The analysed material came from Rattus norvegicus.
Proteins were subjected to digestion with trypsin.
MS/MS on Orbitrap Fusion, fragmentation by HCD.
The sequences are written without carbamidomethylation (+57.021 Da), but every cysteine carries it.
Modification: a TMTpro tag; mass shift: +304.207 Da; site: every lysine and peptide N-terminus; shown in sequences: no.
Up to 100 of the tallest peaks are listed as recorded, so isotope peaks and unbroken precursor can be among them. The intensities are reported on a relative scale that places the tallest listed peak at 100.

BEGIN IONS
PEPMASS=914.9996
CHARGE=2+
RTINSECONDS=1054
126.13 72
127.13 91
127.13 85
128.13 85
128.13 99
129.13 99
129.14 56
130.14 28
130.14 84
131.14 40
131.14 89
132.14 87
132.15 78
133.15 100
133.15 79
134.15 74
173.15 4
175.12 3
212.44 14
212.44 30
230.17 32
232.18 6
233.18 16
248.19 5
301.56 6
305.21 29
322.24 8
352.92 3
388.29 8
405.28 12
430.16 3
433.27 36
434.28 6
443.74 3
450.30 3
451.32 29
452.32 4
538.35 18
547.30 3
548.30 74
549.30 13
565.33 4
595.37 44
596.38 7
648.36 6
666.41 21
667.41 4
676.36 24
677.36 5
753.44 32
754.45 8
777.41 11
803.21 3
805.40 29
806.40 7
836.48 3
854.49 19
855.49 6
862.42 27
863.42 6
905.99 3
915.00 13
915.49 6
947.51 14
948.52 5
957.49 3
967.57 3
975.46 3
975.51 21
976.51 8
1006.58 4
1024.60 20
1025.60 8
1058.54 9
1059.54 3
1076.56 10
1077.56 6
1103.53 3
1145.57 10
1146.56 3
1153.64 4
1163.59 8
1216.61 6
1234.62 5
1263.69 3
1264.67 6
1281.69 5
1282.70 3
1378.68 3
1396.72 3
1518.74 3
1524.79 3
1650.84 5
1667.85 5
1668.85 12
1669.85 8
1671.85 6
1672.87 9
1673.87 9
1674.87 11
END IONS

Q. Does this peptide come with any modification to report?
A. The answer is no.

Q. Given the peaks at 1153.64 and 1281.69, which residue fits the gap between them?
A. Delta = 128.05; match: glutamine (Q) (residue mass 128.06).

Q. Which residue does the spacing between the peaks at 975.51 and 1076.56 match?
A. The spacing comes out at 101.05. That corresponds to threonine (T), residue mass 101.05.

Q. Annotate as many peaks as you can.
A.
126.13: reporter ion
127.13: reporter ion
127.13: reporter ion
128.13: reporter ion
128.13: reporter ion
129.13: reporter ion
129.14: reporter ion
130.14: reporter ion
130.14: reporter ion
131.14: reporter ion
131.14: reporter ion
132.14: reporter ion
132.15: reporter ion
133.15: reporter ion
133.15: reporter ion
134.15: reporter ion
305.21: whole tag
405.28: a1
430.16: DQEG internal
433.27: b1
434.28: b1+i
451.32: y1
452.32: y1+i
538.35: y2
548.30: b2
549.30: b2+i
595.37: y3
596.38: y3+i
648.36: a3
666.41: y4
667.41: y4+i
676.36: b3
677.36: b3+i
753.44: y5
754.45: y5+i
777.41: a4
805.40: b4
806.40: b4+i
836.48: y6-H2O
854.49: y6
855.49: y6+i
862.42: b5
863.42: b5+i
905.99: prec-H2O²⁺
915.00: prec²⁺
915.49: prec²⁺+i
947.51: a6
948.52: a6+i
957.49: b6-H2O
967.57: y7
975.51: b6
976.51: b6+i
1006.58: y8-H2O
1024.60: y8
1025.60: y8+i
1058.54: b7-H2O
1059.54: b7-H2O+i
1076.56: b7
1077.56: b7+i
1145.57: b8-H2O
1153.64: y9
1163.59: b8
1216.61: b9-H2O
1234.62: b9
1263.69: y10-H2O
1264.67: y10-NH3
1281.69: y10
1282.70: y10+i
1378.68: b11
1396.72: y11

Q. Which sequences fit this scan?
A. QDQEGLTSAGSK
Confidence: 0.99